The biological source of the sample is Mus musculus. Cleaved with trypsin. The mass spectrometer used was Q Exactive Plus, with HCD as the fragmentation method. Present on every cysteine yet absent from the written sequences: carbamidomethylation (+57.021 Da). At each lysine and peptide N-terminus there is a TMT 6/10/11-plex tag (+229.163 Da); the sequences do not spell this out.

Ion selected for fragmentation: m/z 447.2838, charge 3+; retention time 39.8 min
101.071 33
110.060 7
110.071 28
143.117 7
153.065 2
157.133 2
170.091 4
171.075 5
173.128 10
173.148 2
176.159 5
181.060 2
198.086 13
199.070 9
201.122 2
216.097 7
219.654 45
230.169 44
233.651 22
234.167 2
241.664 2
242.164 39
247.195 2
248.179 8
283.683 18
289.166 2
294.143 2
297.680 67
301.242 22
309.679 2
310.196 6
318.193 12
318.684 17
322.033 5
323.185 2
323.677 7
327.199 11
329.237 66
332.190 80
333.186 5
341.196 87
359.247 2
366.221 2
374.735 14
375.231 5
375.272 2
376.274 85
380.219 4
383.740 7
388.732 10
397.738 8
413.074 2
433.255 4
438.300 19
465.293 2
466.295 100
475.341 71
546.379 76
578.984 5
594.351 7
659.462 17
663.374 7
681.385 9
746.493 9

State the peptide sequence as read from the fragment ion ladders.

Precursor m/z 447.2838 at 3+ works out to 1338.830 Da neutral mass.

For the y series, read from the C-terminus and start from water plus a proton (19.018):
y1 376.274: +357.256 = K(+229.16)
y2 475.341: +99.067 = V
y3 546.379: +71.038 = A
y4 659.462: +113.083 = L/I
y5 746.493: +87.031 = S
Interval from the last y ion to the full peptide (MH+): 593.34 = unidentified residues

Series: b; read from: N-terminus; start: a proton (1.007):
b1 329.237: +328.230 = V with the terminal +229.16
b2 466.295: +137.058 = H
b3 594.351: +128.056 = Q
b4 681.385: +87.034 = S

Match = VHQSLAVK, mass (calc.) = 1338.839 Da. The masses do not tell L from I, so that choice is not read from the ladders.

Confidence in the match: almost certain
Identified fragments:
imm. Q: 101.071
imm. H: 110.071
internal SL-CO: 173.128
internal QS-H2O: 198.086
internal SL: 201.122
internal QS: 216.097
intact tag: 230.169
b2 2+: 233.651
b3-NH3 2+: 289.166
b3 2+: 297.680
a1: 301.242
b1: 329.237
b4-H2O 2+: 332.190
b4 2+: 341.196
y1-NH3: 359.247
y1: 376.274
b5-H2O 2+: 388.732
b5 2+: 397.738
b6 2+: 433.255
a2: 438.300
b2: 466.295
y2: 475.341
y3: 546.379
b3: 594.351
y4: 659.462
b4-H2O: 663.374
b4: 681.385
y5: 746.493